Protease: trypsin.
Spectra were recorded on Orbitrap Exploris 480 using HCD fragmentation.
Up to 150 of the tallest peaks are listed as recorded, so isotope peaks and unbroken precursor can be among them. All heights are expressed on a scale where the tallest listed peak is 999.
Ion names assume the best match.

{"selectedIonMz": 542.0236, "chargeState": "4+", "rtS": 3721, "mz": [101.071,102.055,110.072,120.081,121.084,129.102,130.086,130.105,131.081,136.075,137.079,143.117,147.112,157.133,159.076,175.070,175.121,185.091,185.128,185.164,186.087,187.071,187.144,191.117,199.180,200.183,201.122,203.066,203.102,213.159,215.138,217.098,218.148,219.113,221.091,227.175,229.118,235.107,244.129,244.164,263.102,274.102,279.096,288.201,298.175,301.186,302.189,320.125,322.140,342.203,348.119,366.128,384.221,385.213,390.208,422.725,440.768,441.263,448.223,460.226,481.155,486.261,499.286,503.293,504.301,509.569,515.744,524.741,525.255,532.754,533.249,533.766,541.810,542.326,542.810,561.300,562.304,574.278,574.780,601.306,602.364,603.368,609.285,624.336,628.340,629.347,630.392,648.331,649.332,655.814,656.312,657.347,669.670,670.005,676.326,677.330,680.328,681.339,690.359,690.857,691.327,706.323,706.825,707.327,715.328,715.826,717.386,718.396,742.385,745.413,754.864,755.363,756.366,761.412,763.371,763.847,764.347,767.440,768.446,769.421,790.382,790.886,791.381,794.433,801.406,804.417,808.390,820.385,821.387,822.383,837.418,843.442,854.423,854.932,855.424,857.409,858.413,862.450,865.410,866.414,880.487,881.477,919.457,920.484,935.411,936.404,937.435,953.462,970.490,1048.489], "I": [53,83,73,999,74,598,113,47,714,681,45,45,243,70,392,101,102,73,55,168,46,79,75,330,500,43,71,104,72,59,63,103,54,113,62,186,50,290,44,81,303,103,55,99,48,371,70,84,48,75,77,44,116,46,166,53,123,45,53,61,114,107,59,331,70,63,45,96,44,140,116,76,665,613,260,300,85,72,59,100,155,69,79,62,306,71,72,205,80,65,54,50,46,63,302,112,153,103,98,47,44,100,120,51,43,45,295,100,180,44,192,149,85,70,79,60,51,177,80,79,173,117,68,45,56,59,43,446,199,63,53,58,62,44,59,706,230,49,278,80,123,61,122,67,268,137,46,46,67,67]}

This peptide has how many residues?
Length: 20 residues.

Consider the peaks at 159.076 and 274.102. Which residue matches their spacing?
Delta = 115.026; match: aspartate (D) (residue mass 115.027).

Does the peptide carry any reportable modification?
Yes. Modification list: deamidation on N15.

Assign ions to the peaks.
175.12 -> y1; 288.20 -> y2; 561.30 -> y5; 676.33 -> y6; 804.42 -> y7; 919.46 -> y8; 460.23 -> y8(2+); 1048.49 -> y9; 524.74 -> y9(2+); 574.28 -> y10(2+); 655.81 -> y11(2+); 754.86 -> y13(2+); 790.38 -> y14(2+); 854.42 -> y15(2+); 669.67 -> y18(3+); 159.08 -> b2; 274.10 -> b3; 657.35 -> b7; 515.74 -> y9-18(2+); 837.42 -> b16-18(2+); 131.08 -> a2; 102.06 -> imm E; 136.08 -> imm Y; 137.08 -> imm Y 13C; 562.30 -> y5 13C; 574.78 -> y10(2+) 13C; 656.31 -> y11(2+) 13C; 670.01 -> y18(3+) 13C; 677.33 -> y6 13C; 755.36 -> y13(2+) 13C; 790.89 -> y14(2+) 13C; 791.38 -> y14(2+) 13C2; 854.93 -> y15(2+) 13C

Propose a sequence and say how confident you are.
1) SADALKAPTYVEDKN(+0.98)SGELR | 99%

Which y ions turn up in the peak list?
y1, y2, y5, y6, y7, y8, y9, y10, y11, y13, y14, y15 and y18.

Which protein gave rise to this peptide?
Large ribosomal subunit protein bL32 (rpmF, Q1MAD1, Rhizobium johnstonii), residues 18 to 37.

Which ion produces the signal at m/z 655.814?
The signal at m/z 655.814 is annotated y11(2+): the last 11 residues (YVEDKNSGELR), charge 2+.